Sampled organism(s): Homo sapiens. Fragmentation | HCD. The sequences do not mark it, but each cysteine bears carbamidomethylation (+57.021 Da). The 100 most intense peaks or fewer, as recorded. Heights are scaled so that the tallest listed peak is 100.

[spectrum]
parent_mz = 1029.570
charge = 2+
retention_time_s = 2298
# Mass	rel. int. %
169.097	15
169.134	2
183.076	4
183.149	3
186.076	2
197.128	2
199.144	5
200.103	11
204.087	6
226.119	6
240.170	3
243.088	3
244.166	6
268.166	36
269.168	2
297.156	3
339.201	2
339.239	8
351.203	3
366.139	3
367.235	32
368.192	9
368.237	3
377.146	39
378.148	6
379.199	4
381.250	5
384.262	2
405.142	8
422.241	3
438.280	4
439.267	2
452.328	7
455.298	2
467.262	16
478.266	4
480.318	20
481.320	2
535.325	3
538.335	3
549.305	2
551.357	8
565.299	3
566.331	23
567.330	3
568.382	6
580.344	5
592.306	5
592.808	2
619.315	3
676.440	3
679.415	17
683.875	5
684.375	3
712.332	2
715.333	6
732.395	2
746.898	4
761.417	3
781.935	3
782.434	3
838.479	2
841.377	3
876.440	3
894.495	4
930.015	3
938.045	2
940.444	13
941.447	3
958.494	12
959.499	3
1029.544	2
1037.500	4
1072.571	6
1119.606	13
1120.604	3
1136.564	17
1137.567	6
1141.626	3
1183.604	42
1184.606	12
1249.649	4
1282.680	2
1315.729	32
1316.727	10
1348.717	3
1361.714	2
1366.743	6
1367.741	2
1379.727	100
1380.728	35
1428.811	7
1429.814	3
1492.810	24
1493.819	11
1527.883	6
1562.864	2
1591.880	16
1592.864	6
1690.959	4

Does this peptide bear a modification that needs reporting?
Yes, it is modified: oxidation on M15.

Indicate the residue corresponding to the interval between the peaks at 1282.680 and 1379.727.
The observed gap, 97.047, agrees with the residue mass of proline (P), 97.053.

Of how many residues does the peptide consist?
The peptide has 19 residues.

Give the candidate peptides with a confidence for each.
AQPAVVLPVPQPEIM[Oxidation]EVPK
Confidence in the match: 99%

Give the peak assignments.
169.097  int(PA)
169.134  int(PV-CO)
183.076  b2-NH3
197.128  int(PV)
199.144  int(VV)
200.103  b2
226.119  int(QP)
244.166  y2
268.166  int(PAV)
269.168  int(PAV) 13C
297.156  b3
367.235  int(PAVV)
368.192  b4
368.237  int(PAVV) 13C
422.241  int(PVPQ)
439.267  a5
467.262  b5
480.318  int(PAVVL)
481.320  int(PAVVL) 13C
538.335  a6
549.305  b6-NH3
565.299  int(PQPEI)
566.331  b6
567.330  b6 13C
592.306  y10²⁺
592.808  y10²⁺ 13C
619.315  y5
679.415  b7
712.332  int(PQPEIM[Oxidation])
715.333  int(PEIM[Oxidation]EV)
732.395  y6
894.495  y8-CH4SO
930.015  y17²⁺
958.494  y8
959.499  y8 13C
1119.606  y10-CH4SO
1120.604  y10-CH4SO 13C
1183.604  y10
1184.606  y10 13C
1282.680  y11
1315.729  y12-CH4SO
1316.727  y12-CH4SO 13C
1361.714  y12-H2O
1379.727  y12
1380.728  y12 13C
1428.811  y13-CH4SO
1429.814  y13-CH4SO 13C
1492.810  y13
1493.819  y13 13C
1527.883  y14-CH4SO
1591.880  y14
1690.959  y15